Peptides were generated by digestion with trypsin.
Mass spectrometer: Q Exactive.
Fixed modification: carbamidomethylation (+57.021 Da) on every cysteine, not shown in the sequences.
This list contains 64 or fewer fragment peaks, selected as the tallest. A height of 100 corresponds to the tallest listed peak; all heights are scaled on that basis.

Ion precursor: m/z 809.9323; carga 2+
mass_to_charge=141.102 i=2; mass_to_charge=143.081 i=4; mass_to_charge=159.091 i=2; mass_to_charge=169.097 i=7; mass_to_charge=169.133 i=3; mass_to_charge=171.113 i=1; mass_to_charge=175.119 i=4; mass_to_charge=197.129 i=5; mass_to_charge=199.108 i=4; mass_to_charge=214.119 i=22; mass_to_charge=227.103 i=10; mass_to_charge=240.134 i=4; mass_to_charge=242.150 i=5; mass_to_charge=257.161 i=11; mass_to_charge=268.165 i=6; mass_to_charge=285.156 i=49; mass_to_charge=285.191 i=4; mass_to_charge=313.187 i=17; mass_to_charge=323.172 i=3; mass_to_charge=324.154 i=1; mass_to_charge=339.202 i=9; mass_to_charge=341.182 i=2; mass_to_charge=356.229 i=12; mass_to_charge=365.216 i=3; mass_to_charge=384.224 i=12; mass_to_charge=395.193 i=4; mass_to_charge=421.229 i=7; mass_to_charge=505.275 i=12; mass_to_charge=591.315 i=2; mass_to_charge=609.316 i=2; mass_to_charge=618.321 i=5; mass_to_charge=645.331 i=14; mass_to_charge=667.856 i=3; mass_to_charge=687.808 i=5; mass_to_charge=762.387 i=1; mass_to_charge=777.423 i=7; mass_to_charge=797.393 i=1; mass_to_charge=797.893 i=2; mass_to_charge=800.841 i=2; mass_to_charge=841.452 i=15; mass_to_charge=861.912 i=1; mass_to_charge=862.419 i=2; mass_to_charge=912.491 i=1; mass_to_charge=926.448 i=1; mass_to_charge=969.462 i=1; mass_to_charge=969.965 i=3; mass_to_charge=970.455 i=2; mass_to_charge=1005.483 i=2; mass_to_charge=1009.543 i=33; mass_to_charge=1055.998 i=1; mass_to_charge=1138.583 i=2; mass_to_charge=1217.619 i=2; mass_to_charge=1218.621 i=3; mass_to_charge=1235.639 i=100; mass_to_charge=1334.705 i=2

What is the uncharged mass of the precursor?
With 1.00728 as the proton mass, (m/z − 1.00728) × 2 = 1617.850 Da.

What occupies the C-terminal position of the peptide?
Arginine, symbol R.

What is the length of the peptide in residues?
Peptide length = 18 residues.

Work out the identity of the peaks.
141.102 is internal-PA-CO, 143.081 is b2, 169.097 is internal-PA, 169.133 is internal-VP-CO, 171.113 is internal-AV, 175.119 is y1, 197.129 is internal-VP, 199.108 is internal-PE-CO, 214.119 is b3, 227.103 is internal-PE, 242.150 is internal-AAV, 257.161 is a4, 268.165 is internal-AVP, 285.156 is b4, 313.187 is internal-AAAV, 324.154 is internal-PEP, 339.202 is internal-AAVP, 356.229 is a5, 365.216 is internal-PAPV, 384.224 is b5, 395.193 is internal-PEPA, 421.229 is y9++, 505.275 is y11++, 591.315 is internal-PEPAPV, 609.316 is y13-H2O++, 618.321 is y13++, 645.331 is y7, 667.856 is y14++, 841.452 is y9, 912.491 is y10, 1009.543 is y11, 1138.583 is y12, 1217.619 is y13-H2O, 1218.621 is y13-NH3, 1235.639 is y13, 1334.705 is y14

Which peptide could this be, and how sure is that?
1) AAAAVPEPAPVPATSGGR [0.99]

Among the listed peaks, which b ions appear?
b2, b3, b4 and b5.

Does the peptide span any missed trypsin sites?
None were missed.

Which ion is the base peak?
The peak at m/z 1235.639 belongs to y13, i.e. the last 13 residues (PEPAPVPATSGGR), charge 1+.

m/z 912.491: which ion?
For m/z 912.491, the assignment is y10: the last 10 residues (APVPATSGGR), charge 1+.